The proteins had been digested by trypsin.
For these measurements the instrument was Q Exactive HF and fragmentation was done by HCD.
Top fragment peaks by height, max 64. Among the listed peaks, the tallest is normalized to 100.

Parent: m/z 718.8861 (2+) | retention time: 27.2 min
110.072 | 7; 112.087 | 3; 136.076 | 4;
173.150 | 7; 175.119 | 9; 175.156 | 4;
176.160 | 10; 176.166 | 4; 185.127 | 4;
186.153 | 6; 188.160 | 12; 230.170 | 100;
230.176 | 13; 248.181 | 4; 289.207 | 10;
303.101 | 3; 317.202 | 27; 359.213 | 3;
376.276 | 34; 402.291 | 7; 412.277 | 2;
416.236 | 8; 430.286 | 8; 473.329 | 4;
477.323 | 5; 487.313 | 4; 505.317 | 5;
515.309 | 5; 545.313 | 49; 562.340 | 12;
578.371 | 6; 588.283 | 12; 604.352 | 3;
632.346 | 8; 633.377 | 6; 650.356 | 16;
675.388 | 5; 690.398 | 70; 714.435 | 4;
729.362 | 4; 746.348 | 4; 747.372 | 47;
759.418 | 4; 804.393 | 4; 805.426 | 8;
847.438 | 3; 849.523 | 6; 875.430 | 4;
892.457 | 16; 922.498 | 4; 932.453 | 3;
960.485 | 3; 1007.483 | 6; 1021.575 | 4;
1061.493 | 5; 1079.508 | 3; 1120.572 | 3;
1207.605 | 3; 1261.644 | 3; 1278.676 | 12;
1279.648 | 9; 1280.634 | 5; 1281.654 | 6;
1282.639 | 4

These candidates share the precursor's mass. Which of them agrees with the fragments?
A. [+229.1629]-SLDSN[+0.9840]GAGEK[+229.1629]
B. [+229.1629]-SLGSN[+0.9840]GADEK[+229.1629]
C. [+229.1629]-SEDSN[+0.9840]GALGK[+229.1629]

[+229.1629]-SLDSN[+0.9840]GAGEK[+229.1629], labeled A.

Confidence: 99%
Labelled peaks: [(376.28, "y1"), (505.32, "y2"), (562.34, "y3"), (633.38, "y4"), (690.40, "y5"), (805.43, "y6"), (892.46, "y7"), (1007.48, "y8"), (1120.57, "y9"), (317.20, "b1"), (430.29, "b2"), (545.31, "b3"), (632.35, "b4"), (747.37, "b5"), (804.39, "b6"), (875.43, "b7"), (932.45, "b8"), (1061.49, "b9"), (412.28, "b2-H2O"), (729.36, "b5-H2O"), (289.21, "a1"), (402.29, "a2"), (604.35, "a4"), (847.44, "a7"), (230.17, "cleaved tag")]